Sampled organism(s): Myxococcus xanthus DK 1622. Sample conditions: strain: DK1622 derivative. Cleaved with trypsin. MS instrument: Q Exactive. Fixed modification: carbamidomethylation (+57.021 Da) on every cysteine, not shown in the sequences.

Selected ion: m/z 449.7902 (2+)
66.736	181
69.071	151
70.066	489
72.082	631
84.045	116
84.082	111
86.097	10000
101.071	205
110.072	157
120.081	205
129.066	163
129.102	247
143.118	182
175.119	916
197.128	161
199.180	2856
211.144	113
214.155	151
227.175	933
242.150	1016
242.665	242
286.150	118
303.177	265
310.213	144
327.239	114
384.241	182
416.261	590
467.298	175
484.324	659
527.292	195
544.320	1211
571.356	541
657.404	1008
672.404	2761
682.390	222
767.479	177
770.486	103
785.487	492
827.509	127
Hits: {"ILTSPLVR": "50%", "IITSPLVR": "50%"}
Mass alone cannot separate the I and L versions.
Precursor neutral mass: 897.566 Da
Annotated peaks (best match):
70.07 P immonium
72.08 V immonium
86.10 L/I immonium
175.12 y1
199.18 a2
211.14 PL internal
227.18 b2
242.67 y4^2
310.21 b3-H2O
384.24 y7-H2O^2
467.30 y4-NH3
484.32 y4
571.36 y5
672.40 y6
767.48 y7-H2O
785.49 y7
Apparently also in the isolation window: AGLLQLQR/2 at m/z 449.78, with b2 129.07, b3 242.15, y2 303.18, y3 416.26, y4 544.32, y5 657.40, y6 770.49, y7 827.51